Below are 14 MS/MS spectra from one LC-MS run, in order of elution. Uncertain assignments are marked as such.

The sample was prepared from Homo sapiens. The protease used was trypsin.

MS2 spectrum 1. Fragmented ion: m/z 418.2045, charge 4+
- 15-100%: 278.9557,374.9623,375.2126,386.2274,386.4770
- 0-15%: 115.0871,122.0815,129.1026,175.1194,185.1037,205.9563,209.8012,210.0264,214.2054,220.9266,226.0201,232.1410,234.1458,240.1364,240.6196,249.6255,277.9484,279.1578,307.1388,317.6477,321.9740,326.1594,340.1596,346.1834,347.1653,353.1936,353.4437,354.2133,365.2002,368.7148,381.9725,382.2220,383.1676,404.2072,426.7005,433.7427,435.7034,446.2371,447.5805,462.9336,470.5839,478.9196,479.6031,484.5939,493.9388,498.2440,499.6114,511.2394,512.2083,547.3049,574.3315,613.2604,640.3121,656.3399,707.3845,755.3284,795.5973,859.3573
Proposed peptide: [Acetyl]-FLISSSVHGSDEHGR - 0.90
Precursor error: +2.0 ppm
Cleavages seen: 5 of 14
Observed mass: 1668.789 Da
Annotated peaks:
y1 175.1194
y3++ 185.1037
y2 232.1410
y4-H2O++ 240.6196
y4++ 249.6255
y5++ 307.1388
y4 498.2440

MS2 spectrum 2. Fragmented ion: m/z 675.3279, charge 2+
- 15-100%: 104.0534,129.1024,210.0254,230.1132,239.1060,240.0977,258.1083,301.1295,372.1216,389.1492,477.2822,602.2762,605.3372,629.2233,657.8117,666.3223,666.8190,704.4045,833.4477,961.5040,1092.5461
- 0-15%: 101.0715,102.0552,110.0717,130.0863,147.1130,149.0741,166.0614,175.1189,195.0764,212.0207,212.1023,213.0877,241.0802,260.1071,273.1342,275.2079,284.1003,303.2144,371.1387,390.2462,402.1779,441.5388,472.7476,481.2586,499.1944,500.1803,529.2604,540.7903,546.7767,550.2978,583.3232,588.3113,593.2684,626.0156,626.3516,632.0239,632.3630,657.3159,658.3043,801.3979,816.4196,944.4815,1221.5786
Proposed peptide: QEMQRAQRM[Oxidation]R - 0.98
Precursor error: -2.9 ppm
Cleavages seen: 5 of 9
Observed mass: 1348.641 Da
Annotated peaks:
a1 101.0715
imm. E 102.0552
imm. M 104.0534
y1 175.1189
a2 230.1132
b2-H2O 240.0977
b2-NH3 241.0802
b2 258.1083
internal-MQ 260.1071
b3-H2O 371.1387
b3-NH3 372.1216
b3 389.1492
y7-NH3++ 472.7476
y7++ 481.2586
b4-H2O 499.1944
b4-NH3 500.1803
y8++ 546.7767
precursor-H2O++ 666.3223
precursor-NH3++ 666.8190
y6-NH3 816.4196
y6 833.4477
y7-NH3 944.4815
y7 961.5040
y8 1092.5461
y9 1221.5786

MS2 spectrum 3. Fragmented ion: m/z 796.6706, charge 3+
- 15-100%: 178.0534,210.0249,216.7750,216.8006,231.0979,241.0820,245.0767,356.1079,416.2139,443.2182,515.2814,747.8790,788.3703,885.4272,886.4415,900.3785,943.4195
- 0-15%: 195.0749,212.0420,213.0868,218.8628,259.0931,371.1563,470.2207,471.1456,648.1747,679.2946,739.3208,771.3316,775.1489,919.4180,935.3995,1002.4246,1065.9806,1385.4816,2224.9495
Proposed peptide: EEDEPEERSGDETPGSEVPGDK - 0.90
Precursor error: +0.6 ppm
Cleavages seen: 6 of 21
Observed mass: 2386.990 Da
Annotated peaks:
a2 231.0979
b2-H2O 241.0820
internal-ED 245.0767
b2 259.0931
b3-H2O 356.1079
internal-PGSE 371.1563
y4 416.2139
y9++ 443.2182
internal-PGSEV 470.2207
y5 515.2814
y14-NH3++ 679.2946
y8 788.3703
y9 885.4272
y18++ 943.4195
b12-NH3 1385.4816

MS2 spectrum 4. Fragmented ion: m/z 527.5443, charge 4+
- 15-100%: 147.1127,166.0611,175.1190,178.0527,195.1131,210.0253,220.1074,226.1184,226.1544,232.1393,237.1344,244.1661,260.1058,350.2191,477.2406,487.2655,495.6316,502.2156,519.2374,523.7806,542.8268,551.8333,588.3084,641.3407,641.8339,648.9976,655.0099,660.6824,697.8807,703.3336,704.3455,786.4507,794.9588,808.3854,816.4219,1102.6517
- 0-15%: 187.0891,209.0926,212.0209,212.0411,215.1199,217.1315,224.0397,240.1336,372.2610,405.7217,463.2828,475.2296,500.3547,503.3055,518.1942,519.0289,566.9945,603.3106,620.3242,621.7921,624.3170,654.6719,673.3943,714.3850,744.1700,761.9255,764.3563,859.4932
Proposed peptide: KMMQPFNKPSGTFIKKPK - 0.90
Precursor error: -0.1 ppm
Cleavages seen: 7 of 17
Observed mass: 2106.148 Da
Annotated peaks:
y1 147.1127
b3-H2O++ 187.0891
y2-H2O 226.1544
y2 244.1661
y3 372.2610
internal-PFNK 487.2655
y4 500.3547
b4-NH3 502.2156
y9++ 503.3055
b4 519.2374
y10-H2O++ 542.8268
y10++ 551.8333
internal-PSGTFI 603.3106
y14-NH3++ 786.4507
y14++ 794.9588
y10 1102.6517

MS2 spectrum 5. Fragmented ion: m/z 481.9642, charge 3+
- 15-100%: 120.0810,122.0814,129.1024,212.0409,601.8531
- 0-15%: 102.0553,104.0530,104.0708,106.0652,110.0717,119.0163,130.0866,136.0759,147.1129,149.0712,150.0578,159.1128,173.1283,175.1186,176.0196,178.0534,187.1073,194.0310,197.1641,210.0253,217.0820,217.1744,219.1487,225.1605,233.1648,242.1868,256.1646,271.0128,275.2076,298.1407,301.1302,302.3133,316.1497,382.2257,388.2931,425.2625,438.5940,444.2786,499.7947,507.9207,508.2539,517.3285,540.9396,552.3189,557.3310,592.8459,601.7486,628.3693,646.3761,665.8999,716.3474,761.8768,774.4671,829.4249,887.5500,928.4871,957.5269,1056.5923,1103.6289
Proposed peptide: LKVSELKEELKK - 0.99
Precursor error: -0.0 ppm
Cleavages seen: 10 of 11
Observed mass: 1442.871 Da
Annotated peaks:
imm. E 102.0553
y1-H2O 129.1024
y1-NH3 130.0866
y1 147.1129
b2-NH3 225.1605
b2 242.1868
y2 275.2076
internal-VSE-H2O 298.1407
internal-VSE 316.1497
y3 388.2931
y7++ 444.2786
y8-H2O++ 499.7947
y4 517.3285
y9++ 552.3189
b5 557.3310
y10-H2O++ 592.8459
y10++ 601.8531
y5-H2O 628.3693
y5 646.3761
y11++ 665.8999
y6 774.4671
y7 887.5500
b9 1056.5923
y9 1103.6289

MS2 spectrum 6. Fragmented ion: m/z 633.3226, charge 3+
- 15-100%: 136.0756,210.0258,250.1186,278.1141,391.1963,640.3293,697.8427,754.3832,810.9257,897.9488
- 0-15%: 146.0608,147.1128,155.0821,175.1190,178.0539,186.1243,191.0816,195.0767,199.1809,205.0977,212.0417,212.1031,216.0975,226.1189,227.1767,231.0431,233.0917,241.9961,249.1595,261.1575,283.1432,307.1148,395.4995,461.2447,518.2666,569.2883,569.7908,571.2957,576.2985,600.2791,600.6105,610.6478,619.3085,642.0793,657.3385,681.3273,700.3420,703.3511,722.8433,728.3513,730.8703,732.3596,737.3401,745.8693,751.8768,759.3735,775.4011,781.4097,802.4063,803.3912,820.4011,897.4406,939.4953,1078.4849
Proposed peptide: NYILDQTNVYGSAQRR - 0.90
Precursor error: +0.9 ppm
Cleavages seen: 6 of 15
Observed mass: 1896.946 Da
Annotated peaks:
imm. Y 136.0756
y1 175.1190
internal-IL-CO 199.1809
internal-TN 216.0975
internal-IL 227.1767
a2 250.1186
b2 278.1141
b3 391.1963
y10++ 576.2985
b5 619.3085
y11++ 640.3293
y6-NH3 657.3385
y12++ 697.8427
y13-NH3++ 745.8693
y13++ 754.3832
y14-NH3++ 802.4063
y14++ 810.9257
y7-NH3 820.4011

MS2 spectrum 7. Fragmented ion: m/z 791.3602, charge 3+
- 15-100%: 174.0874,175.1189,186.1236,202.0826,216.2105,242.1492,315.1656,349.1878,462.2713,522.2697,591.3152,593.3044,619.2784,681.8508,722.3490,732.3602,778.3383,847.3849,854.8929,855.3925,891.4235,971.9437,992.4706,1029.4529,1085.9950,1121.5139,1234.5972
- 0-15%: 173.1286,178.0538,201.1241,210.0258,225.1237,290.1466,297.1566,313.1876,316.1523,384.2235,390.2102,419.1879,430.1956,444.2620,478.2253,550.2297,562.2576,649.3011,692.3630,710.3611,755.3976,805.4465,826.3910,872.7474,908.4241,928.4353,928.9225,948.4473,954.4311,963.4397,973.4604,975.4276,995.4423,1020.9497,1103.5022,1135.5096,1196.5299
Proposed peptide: NSLDSFGGRNQGGSSWEAPYSR - 0.99
Precursor error: +0.4 ppm
Cleavages seen: 14 of 21
Observed mass: 2371.059 Da
Annotated peaks:
internal-SL-CO 173.1286
a2 174.0874
y1 175.1189
internal-SL 201.1241
b2 202.0826
y5++ 297.1566
b3 315.1656
internal-SLD 316.1523
b4 430.1956
y4 522.2697
y5 593.3044
y6 722.3490
b8 778.3383
y15++ 826.3910
y16++ 854.8929
y16++ isotope 855.3925
y7 908.4241
y17++ 928.4353
y18-NH3++ 963.4397
y18++ 971.9437
y8 995.4423
y19-NH3++ 1020.9497
y19++ 1029.4529
y20++ 1085.9950
y10-H2O 1121.5139
y11 1196.5299

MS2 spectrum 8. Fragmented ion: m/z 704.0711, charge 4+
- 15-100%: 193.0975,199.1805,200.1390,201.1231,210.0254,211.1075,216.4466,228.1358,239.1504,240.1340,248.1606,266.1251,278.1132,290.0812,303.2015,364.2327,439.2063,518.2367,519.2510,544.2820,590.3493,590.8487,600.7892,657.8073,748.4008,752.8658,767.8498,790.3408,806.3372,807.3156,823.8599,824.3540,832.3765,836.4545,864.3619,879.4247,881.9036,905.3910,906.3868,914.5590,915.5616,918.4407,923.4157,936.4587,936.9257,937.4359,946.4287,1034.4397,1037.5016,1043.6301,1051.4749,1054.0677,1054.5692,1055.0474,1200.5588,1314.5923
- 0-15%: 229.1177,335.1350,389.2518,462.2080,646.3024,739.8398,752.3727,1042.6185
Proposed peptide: QKFMC[Carbamidomethyl]EVQVEGYNYTGMGNSTNKK - 0.99
Precursor error: -2.3 ppm
Cleavages seen: 12 of 23
Observed mass: 2812.255 Da
Annotated peaks:
internal-VQ-CO 200.1390
internal-EV-CO 201.1231
internal-EV-H2O 211.1075
internal-VQ 228.1358
internal-EV 229.1177
b2-H2O 239.1504
b2-NH3 240.1340
internal-YN 278.1132
internal-C[Carbamidomethyl]E 290.0812
internal-GYN 335.1350
y3 389.2518
b7++ 462.2080
b4-NH3 518.2367
y10++ 519.2510
y11++ 600.7892
y12++ 657.8073
y7 748.4008
y14++ 767.8498
b6-H2O 806.3372
b6-NH3 807.3156
y15-NH3++ 823.8599
b6 824.3540
y15++ 832.3765
y8 879.4247
y16++ 881.9036
b7-H2O 905.3910
b7-NH3 906.3868
y9-H2O 918.4407
b7 923.4157
y9 936.4587
y17-H2O++ 936.9257
y17-NH3++ 937.4359
b8-NH3 1034.4397
y10 1037.5016
b8 1051.4749
y11 1200.5588
y12 1314.5923

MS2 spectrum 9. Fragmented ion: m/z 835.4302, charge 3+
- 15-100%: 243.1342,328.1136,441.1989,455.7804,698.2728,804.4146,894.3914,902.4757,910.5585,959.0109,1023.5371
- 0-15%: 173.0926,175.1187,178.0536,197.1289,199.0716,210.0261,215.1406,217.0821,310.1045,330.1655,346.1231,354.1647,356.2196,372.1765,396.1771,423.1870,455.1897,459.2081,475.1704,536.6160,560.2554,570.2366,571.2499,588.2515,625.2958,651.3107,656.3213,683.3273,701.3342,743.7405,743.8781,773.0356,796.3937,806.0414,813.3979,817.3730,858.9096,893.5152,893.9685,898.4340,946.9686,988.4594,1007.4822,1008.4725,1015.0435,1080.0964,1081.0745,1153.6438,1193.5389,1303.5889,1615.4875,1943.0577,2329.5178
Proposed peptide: ESELELPVPGAGGDGADPGLSKRPR - 0.90
Precursor error: +0.8 ppm
Cleavages seen: 9 of 24
Observed mass: 2503.269 Da
Annotated peaks:
y1 175.1187
internal-PV 197.1289
b2-H2O 199.0716
internal-EL-CO 215.1406
b2 217.0821
internal-EL 243.1342
b3-H2O 328.1136
internal-SEL 330.1655
b3 346.1231
internal-ELE-H2O 354.1647
internal-LEL 356.2196
internal-ELE 372.1765
b4-H2O 441.1989
internal-PGAGGD 455.1897
y8++ 455.7804
b4 459.2081
a5 560.2554
b5-H2O 570.2366
b5 588.2515
b6-H2O 683.3273
b6 701.3342
y17++ 804.4146
y19-NH3++ 893.9685
y19++ 902.4757
y8 910.5585
y20++ 959.0109
y21++ 1023.5371
y11 1153.6438

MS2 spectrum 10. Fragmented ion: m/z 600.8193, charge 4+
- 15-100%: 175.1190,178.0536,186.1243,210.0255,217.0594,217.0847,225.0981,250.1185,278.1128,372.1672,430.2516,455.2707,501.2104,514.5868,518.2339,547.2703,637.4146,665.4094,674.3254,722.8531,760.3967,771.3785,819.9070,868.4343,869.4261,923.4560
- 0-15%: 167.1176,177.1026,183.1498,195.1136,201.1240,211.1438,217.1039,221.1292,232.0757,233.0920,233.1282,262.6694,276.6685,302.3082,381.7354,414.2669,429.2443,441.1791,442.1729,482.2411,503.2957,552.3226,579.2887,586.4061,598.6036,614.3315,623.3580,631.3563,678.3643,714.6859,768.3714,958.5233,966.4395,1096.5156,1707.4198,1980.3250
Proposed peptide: ARNLPLPPPPPPRGGDLMAYDR - 0.90
Precursor error: -2.1 ppm
Cleavages seen: 9 of 21
Observed mass: 2399.248 Da
Annotated peaks:
y1 175.1190
b5++ 276.6685
b7++ 381.7354
b4 455.2707
y13+++ 482.2411
y14+++ 514.5868
b5 552.3226
y16+++ 579.2887
a6 637.4146
b6 665.4094
y12++ 674.3254
y13++ 722.8531
y6 768.3714
y14++ 771.3785
y15++ 819.9070
y16++ 868.4343

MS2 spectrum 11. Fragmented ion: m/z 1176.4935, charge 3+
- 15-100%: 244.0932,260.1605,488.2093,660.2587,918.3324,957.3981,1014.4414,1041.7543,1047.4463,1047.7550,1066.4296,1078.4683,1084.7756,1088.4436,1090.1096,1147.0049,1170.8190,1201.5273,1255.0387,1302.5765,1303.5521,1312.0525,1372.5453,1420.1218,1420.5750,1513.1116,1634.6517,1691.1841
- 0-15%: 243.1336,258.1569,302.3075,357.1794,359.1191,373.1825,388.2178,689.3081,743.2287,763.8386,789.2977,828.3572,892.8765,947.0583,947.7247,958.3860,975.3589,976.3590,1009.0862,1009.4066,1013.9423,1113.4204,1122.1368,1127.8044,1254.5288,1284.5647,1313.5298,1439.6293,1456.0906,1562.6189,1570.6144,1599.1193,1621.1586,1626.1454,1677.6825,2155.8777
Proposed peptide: TRDDGDEEGLLTHSEEELEHSQDTDADDGALQ - 0.99
Precursor error: -4.0 ppm
Cleavages seen: 26 of 31
Observed mass: 3526.459 Da
Annotated peaks:
y2-NH3 243.1336
internal-QD 244.0932
b2 258.1569
y2 260.1605
internal-ADDG 359.1191
b3 373.1825
y4 388.2178
b4 488.2093
b6 660.2587
y7 689.3081
b14++ 763.8386
b7 789.2977
b15++ 828.3572
b16++ 892.8765
b8 918.3324
b17++ 957.3981
b9 975.3589
b9 isotope 976.3590
b18++ 1013.9423
b18++ isotope 1014.4414
b19++ 1078.4683
b10 1088.4436
b20++ 1147.0049
precursor-NH3+++ 1170.8190
b11 1201.5273
b22++ 1254.5288
b22++ isotope 1255.0387
b12-H2O 1284.5647
b12 1302.5765
b23-NH3++ 1303.5521
b23++ 1312.0525
y13 1372.5453
b13 1439.6293
b27++ 1513.1116
b28++ 1570.6144
b29++ 1599.1193
b30-NH3++ 1626.1454
b30++ 1634.6517
b31++ 1691.1841

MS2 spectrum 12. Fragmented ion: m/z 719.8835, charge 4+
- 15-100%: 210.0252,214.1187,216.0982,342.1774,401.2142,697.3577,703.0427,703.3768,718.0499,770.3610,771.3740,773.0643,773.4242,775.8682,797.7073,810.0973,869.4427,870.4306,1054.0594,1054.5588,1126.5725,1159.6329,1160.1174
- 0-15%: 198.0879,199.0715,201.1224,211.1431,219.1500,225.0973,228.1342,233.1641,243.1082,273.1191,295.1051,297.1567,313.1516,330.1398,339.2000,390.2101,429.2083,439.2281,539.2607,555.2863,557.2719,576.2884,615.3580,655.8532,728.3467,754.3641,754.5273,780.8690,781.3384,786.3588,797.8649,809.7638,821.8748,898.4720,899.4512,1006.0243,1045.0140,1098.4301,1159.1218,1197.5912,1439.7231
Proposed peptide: GFAGVQPIPSQGGKLEIAGTVVGHWAGSR - 0.90
Precursor error: -1.5 ppm
Cleavages seen: 10 of 28
Observed mass: 2875.505 Da
Annotated peaks:
internal-AGS-H2O 198.0879
internal-AGS 216.0982
internal-AGV 228.1342
internal-QGG 243.1082
internal-SQG 273.1191
internal-PSQ 313.1516
internal-SQGG 330.1398
internal-QPI 339.2000
y4 390.2101
y11-NH3++ 555.2863
y5 576.2884
y13++ 655.8532
y21+++ 703.0427
y21+++ isotope 703.3768
y7 770.3610
y8 869.4427
y21++ 1054.0594
y21++ isotope 1054.5588
y11 1126.5725
y23++ 1159.1218
y23++ isotope 1159.6329
y12 1197.5912
y14 1439.7231

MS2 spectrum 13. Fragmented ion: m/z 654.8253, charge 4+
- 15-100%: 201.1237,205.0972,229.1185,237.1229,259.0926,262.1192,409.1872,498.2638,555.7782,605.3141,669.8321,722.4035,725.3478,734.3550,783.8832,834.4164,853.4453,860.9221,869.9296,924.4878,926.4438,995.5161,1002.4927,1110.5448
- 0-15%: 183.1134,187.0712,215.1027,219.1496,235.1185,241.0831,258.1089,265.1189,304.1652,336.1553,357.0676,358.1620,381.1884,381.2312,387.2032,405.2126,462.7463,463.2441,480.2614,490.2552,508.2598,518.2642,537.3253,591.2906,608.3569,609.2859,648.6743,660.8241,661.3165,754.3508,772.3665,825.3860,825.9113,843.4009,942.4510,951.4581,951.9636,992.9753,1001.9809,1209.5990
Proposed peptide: MGALTSRQHAGVEEVDIPSNSVYR - 0.90
Precursor error: -1.6 ppm
Cleavages seen: 7 of 23
Observed mass: 2615.272 Da
Annotated peaks:
internal-VEE 358.1620
b10-H2O++ 518.2642
b11++ 555.7782
y16+++ 591.2906
b12++ 605.3141
b13-H2O++ 660.8241
b13-NH3++ 661.3165
b13++ 669.8321
y6 725.3478
b14++ 734.3550
b15++ 783.8832
b11 1110.5448
b12 1209.5990

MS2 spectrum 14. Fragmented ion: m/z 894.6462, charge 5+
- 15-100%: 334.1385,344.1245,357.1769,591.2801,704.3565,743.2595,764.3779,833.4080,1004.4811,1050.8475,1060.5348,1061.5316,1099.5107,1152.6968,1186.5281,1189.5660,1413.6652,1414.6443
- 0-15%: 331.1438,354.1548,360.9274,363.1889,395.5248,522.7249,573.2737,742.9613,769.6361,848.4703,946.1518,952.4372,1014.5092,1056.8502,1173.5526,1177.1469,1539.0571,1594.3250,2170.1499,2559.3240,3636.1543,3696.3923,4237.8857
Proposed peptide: EPPKKVFVGGLSPDTSEEQIKEYFGAFGEIENIELPMDTK - 0.60
Observed mass: 4468.195 Da
Annotated peaks:
internal-FGE 334.1385
internal-IEN 357.1769
y3 363.1889
y5-H2O 573.2737
y5 591.2801
y6 704.3565
y7 833.4080
y9 1060.5348
b20-NH3++ 1061.5316
b11 1152.6968
y10 1189.5660
y12-H2O 1413.6652
b23 2559.3240